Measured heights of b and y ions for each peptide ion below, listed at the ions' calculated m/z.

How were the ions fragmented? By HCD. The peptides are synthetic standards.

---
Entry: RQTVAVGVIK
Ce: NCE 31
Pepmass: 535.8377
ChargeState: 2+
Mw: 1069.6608
mz: [147.113, 260.197, 328.198, 356.709, 359.265, 406.243, 416.287, 556.320, 586.392, 655.389, 712.410, 811.478, 914.567, 924.562]
intensity: [64, 51, 4, 14, 3, 7, 9, 9, 3, 11, 56, 100, 3, 41]
ion: ["y1", "y2", "b6 2+", "b7 2+", "y3", "b8 2+", "y4", "b5", "y6", "b6", "b7", "b8", "y9", "b9"]

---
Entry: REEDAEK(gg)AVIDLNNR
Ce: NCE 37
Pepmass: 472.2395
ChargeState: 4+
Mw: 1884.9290
mz: [175.119, 286.151, 289.162, 403.205, 415.194, 486.723, 516.289, 522.241, 530.221, 601.258, 631.316, 730.300, 744.400, 914.505, 972.438, 1043.475]
intensity: [44, 9, 19, 92, 17, 16, 73, 14, 96, 34, 100, 80, 18, 5, 16, 10]
ion: ["y1", "b2", "y2", "y3", "b3", "b7 2+", "y4", "b8 2+", "b4", "b5", "y5", "b6", "y6", "y8", "b7", "b8"]

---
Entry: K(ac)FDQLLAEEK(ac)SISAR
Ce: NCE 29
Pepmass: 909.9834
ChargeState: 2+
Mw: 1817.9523
mz: [175.119, 246.156, 318.181, 333.188, 433.208, 446.272, 533.304, 561.267, 674.351, 703.410, 787.435, 832.452, 858.472, 961.495, 987.515, 1032.532, 1116.557, 1145.616, 1258.700, 1286.663, 1386.759, 1501.786, 1648.854]
intensity: [9, 6, 31, 28, 31, 9, 21, 28, 26, 19, 8, 29, 4, 46, 2, 100, 1, 85, 27, 1, 10, 22, 3]
ion: ["y1", "y2", "b2", "y3", "b3", "y4", "y5", "b4", "b5", "y6", "b6", "y7", "b7", "y8", "b8", "y9", "b9", "y10", "y11", "b10", "y12", "y13", "y14"]

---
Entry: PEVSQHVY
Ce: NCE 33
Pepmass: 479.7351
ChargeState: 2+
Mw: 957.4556
mz: [182.081, 227.103, 281.150, 326.171, 339.664, 389.198, 413.203, 418.208, 541.262, 546.267, 633.299, 678.321, 732.367, 777.389, 861.410]
intensity: [100, 59, 14, 21, 67, 10, 5, 24, 26, 6, 16, 32, 23, 7, 18]
ion: ["y1", "b2", "y2", "b3", "b6 2+", "b7 2+", "b4", "y3", "b5", "y4", "y5", "b6", "y6", "b7", "y7"]

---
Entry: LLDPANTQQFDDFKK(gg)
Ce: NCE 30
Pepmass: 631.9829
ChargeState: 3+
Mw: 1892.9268
mz: [227.175, 261.156, 342.202, 383.690, 389.251, 439.255, 457.224, 510.292, 521.254, 536.319, 624.335, 635.807, 651.346, 692.828, 725.383, 728.347, 766.373, 776.873, 834.387, 853.441, 890.929, 913.441, 981.500, 1041.500, 1169.559, 1270.606, 1384.649, 1455.686]
intensity: [90, 56, 69, 2, 47, 3, 6, 15, 2, 59, 28, 6, 40, 9, 17, 4, 81, 100, 43, 14, 7, 83, 11, 32, 10, 11, 8, 3]
ion: ["b2", "y1", "b3", "y5 2+", "y2", "b4", "y6 2+", "b5", "y7 2+", "y3", "b6", "y9 2+", "y4", "y10 2+", "b7", "y11 2+", "y5", "y12 2+", "y13 2+", "b8", "y14 2+", "y6", "b9", "y7", "y8", "y9", "y10", "y11"]

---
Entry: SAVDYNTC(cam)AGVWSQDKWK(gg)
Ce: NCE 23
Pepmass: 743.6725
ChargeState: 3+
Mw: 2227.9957
mz: [131.081, 159.076, 258.145, 261.156, 373.172, 447.235, 453.227, 536.235, 546.267, 575.330, 624.312, 659.831, 690.357, 739.846, 790.370, 818.416, 847.391, 905.448, 928.923, 986.436, 1035.971, 1039.415, 1091.527, 1138.483, 1247.617]
intensity: [20, 29, 14, 14, 10, 6, 6, 5, 19, 6, 3, 3, 8, 9, 14, 8, 27, 27, 38, 100, 52, 6, 27, 9, 5]
ion: ["y1 2+", "b2", "b3", "y1", "b4", "y2", "y6 2+", "b5", "y7 2+", "y3", "y9 2+", "y10 2+", "y4", "y11 2+", "y12 2+", "y5", "y13 2+", "y6", "y14 2+", "y15 2+", "y16 2+", "b10", "y7", "b11", "y9"]

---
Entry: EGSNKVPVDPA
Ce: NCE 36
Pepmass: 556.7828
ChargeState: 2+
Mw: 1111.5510
mz: [187.108, 302.135, 388.146, 516.241, 615.310, 712.362, 811.431, 926.458]
intensity: [100, 16, 3, 7, 27, 4, 2, 3]
ion: ["y2", "y3", "b4", "b5", "b6", "b7", "b8", "b9"]

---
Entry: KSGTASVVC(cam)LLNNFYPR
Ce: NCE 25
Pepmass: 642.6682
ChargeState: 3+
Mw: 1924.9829
mz: [175.119, 272.172, 365.708, 435.235, 445.724, 462.240, 502.266, 558.808, 582.303, 598.798, 631.341, 672.851, 696.346, 730.409, 746.385, 810.389, 827.917, 890.440, 923.473, 1003.524, 1036.557, 1116.608]
intensity: [20, 100, 7, 53, 27, 13, 33, 13, 40, 13, 53, 20, 47, 40, 27, 100, 13, 33, 33, 40, 13, 13]
ion: ["y1", "y2", "b8 2+", "y3", "b9 2+", "y7 2+", "b10 2+", "b11 2+", "y4", "y9 2+", "b7", "b13 2+", "y5", "b8", "b14 2+", "y6", "b15 2+", "b9", "y7", "b10", "y8", "b11"]

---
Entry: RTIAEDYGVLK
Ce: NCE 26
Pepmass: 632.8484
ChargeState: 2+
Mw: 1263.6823
mz: [147.113, 260.197, 359.265, 416.287, 425.209, 453.719, 503.254, 559.796, 571.320, 579.350, 686.347, 694.377, 849.410, 906.432, 1005.500, 1108.589, 1118.584]
intensity: [40, 53, 4, 5, 2, 13, 9, 1, 9, 87, 100, 7, 6, 42, 89, 6, 51]
ion: ["y1", "y2", "y3", "y4", "b7 2+", "b8 2+", "b9 2+", "b10 2+", "b5", "y5", "b6", "y6", "b7", "b8", "b9", "y10", "b10"]

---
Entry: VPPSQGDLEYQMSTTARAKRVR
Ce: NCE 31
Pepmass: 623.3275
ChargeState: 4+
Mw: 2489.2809
mz: [175.119, 197.128, 426.247, 468.933, 523.288, 529.831, 566.293, 573.347, 638.867, 661.346, 681.320, 702.896, 704.032, 733.043, 765.394, 784.428, 794.404, 797.745, 848.949, 905.491, 923.447, 963.005, 991.515, 1055.545, 1099.061]
intensity: [30, 34, 11, 5, 23, 16, 9, 70, 100, 8, 7, 72, 7, 18, 82, 63, 13, 9, 36, 24, 7, 8, 33, 9, 21]
ion: ["y1", "b2", "y11 3+", "y12 3+", "y13 3+", "y9 2+", "b6", "y10 2+", "y11 2+", "y17 3+", "b7", "y12 2+", "y18 3+", "y19 3+", "y20 3+", "y13 2+", "b8", "y21 3+", "y14 2+", "y15 2+", "b9", "y16 2+", "y17 2+", "y18 2+", "y19 2+"]